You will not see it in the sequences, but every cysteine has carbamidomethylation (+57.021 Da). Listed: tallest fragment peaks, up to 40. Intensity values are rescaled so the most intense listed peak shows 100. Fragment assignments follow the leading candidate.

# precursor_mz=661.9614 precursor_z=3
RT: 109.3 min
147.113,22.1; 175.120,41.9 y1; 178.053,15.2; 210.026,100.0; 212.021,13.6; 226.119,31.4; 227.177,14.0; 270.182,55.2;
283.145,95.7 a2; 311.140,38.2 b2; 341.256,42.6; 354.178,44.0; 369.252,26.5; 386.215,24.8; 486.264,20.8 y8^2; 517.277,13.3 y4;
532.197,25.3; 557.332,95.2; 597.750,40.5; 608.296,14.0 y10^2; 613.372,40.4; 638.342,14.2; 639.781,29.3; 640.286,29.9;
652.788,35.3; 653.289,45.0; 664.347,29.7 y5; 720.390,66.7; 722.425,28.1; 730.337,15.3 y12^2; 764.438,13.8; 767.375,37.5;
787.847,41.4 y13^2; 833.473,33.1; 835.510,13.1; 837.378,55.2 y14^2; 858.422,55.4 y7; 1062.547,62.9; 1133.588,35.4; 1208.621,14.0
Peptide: FYVDDEEDIGHFVNER
Confidence: very high
Next best: none in contention
Modifications: none | Calculated monoisotopic mass: 1982.8646 Da | Intensity explained: 29% | Bond coverage: 9 of 15 | Neutral mass: 1982.862 Da | Residues whose order the peaks leave open: F1-Y2, D5-E6, E7-D8, G10-H11, V13-E15

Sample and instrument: Enzyme used for proteolysis: trypsin. Measurements were performed with Q Exactive as the instrument.